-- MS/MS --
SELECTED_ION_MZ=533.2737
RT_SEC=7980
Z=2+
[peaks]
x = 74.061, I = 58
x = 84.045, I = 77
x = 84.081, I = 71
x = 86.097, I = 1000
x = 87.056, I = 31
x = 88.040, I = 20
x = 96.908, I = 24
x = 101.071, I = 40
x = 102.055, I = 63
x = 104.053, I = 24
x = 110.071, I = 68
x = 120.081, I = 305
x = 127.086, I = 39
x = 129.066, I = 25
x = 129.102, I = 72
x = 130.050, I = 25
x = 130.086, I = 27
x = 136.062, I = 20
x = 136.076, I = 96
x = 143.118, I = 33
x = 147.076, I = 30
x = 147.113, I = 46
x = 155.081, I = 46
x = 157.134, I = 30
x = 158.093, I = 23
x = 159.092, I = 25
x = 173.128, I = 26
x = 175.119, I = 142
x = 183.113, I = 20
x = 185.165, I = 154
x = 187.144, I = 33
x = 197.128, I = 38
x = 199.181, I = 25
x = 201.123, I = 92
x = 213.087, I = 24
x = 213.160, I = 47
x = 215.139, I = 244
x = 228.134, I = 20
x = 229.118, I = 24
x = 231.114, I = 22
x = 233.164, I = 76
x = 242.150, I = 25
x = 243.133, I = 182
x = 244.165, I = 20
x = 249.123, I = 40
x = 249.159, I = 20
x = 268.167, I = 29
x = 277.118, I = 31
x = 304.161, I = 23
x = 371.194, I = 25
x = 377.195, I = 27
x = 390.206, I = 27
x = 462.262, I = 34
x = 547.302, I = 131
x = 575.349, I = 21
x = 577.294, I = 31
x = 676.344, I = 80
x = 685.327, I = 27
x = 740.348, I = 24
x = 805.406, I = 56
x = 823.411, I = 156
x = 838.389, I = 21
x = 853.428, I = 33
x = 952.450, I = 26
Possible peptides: {"IEFEGLAMR": "very high, 99%"}
Mods: none | Molecular formula: C47H76N12O14S | Error: +0.4 ppm | Matched intensity: 61% | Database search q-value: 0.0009 | Termini: one end was not made by the enzyme | Order not shown by the fragments: G5-L6, A7-M8
Labelled peaks: immonium L/I (86.097); immonium F (120.081); a2 (215.139); b2 (243.133); y7 (823.411); y1 (175.119); y5 (547.302); y6 (676.344); immonium E-H2O (84.045); immonium E (102.055); y7-H2O (805.406); internal EF-CO (249.123); internal EF (277.118); y3 (377.195); b3 (390.206); y8 (952.450); internal GLA (242.150); internal EGLA (371.194); immonium M (104.053); y1-NH3 (158.093)

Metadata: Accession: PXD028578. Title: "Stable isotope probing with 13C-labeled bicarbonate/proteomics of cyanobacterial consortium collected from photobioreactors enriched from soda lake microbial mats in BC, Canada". The sample: organism: cyanobacterial consortium (Candidatus Phormidium alkaliphilum with heterotrophic bacteria); material: cell pellet; treatment: 13C-bicarbonate (2% 13C); setting: stirred photobioreactor, 16:8 h light:dark. Proteins were cut into peptides with trypsin. Instrument = Q Exactive; fragmentation = HCD.